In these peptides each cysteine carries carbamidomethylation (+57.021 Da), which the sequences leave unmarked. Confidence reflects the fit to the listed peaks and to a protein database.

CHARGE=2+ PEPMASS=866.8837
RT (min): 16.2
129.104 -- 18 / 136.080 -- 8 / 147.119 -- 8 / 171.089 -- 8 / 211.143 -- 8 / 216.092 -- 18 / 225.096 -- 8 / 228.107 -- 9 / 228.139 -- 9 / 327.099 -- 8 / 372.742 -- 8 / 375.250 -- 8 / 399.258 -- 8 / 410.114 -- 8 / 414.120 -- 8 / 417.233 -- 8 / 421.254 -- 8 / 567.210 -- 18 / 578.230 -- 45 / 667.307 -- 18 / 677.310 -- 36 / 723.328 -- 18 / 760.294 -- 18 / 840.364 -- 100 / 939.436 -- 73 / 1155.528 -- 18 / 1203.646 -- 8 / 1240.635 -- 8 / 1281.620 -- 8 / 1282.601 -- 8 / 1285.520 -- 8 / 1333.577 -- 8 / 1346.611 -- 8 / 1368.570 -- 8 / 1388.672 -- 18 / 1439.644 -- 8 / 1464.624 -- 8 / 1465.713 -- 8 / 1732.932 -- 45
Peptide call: YSNSDNIVYVGCGER - 90%
Elemental formula: C72H109N21O27S | Theoretical neutral mass: 1731.7522 Da | Error: +0.3 ppm | Intensity explained: 45% | Bonds covered: 5 of 14 | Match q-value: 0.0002 | Measured neutral mass: 1731.753 Da | Stretches of unproven order: Y1-D5, N6-I7, G11-R15
Fragment matches: 567.210 b5 | 578.230 y5 | 677.310 y6 | 840.364 y7 | 939.436 y8 | 1155.528 b10

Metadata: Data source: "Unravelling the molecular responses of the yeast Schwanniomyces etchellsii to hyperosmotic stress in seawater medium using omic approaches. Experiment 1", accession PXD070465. Conditions of this sample: organism: Schwanniomyces etchellsii; strain: CECT 11406; material: yeast cells. The peptides come from proteins digested with trypsin. Instrument | TripleTOF 6600+.